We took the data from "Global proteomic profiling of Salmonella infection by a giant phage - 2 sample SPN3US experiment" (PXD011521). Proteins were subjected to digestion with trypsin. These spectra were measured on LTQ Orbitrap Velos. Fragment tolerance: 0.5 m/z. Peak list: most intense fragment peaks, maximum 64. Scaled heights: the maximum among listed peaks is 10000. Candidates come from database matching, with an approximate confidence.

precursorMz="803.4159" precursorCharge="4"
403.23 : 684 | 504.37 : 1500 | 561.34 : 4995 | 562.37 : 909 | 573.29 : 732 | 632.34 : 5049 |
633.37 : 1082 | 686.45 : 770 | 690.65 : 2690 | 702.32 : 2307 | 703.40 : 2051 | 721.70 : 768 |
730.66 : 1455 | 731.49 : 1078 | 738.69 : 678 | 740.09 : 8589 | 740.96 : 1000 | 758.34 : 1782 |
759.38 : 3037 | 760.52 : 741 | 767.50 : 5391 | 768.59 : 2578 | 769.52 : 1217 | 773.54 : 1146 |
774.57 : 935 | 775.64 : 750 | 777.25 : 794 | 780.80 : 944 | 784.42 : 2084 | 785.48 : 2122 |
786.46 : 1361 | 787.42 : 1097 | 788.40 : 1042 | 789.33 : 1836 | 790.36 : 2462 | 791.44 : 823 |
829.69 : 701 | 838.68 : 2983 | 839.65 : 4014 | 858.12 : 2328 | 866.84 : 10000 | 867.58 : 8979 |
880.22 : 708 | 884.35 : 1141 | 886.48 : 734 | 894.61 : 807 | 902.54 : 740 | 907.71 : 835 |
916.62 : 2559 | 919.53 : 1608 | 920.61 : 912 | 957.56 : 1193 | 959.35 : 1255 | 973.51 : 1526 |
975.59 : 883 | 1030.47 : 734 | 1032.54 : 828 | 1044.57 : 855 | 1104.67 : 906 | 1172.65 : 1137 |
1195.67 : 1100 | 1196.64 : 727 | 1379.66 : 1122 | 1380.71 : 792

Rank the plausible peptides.
#1 ALTTDSLSSVFSGLVGAAPAAVYIESAAGTAAGGK	99%

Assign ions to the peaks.
| m/z | ion |
|---|---|
| 866.84 | y(20)++ |
| 740.09 | b(15)++ |
| 767.50 | y(17)++ |
| 632.34 | y(8) |
| 561.34 | y(7) |
| 839.65 | b(18)++ |
| 838.68 | y(19)++ |
| 916.62 | y(21)++ |
| 790.36 | y(10) |
| 702.32 | b(7) |
| 789.33 | b(8) |
| 919.53 | y(11) |
| 973.51 | y(22)++ |
| 504.37 | y(6) |
| 959.35 | b(21)++ |
| 957.56 | b(10)-H2O |
| 1379.66 | b(14) |
| 1195.67 | y(13) |
| 633.37 | y(8) isotope |
| 920.61 | y(11) isotope |
| 562.37 | y(7) isotope |
| 1104.67 | b(11)-H2O |
| 975.59 | b(10) |
| 1032.54 | y(12) |
| 791.44 | y(10) isotope |
| 1380.71 | b(14) isotope |
| 686.45 | y(9)-NH3 |
| 902.54 | y(11)-NH3 |
| 1196.64 | y(13) isotope |
| 829.69 | y(19)-H2O++ |
| 403.23 | y(5) |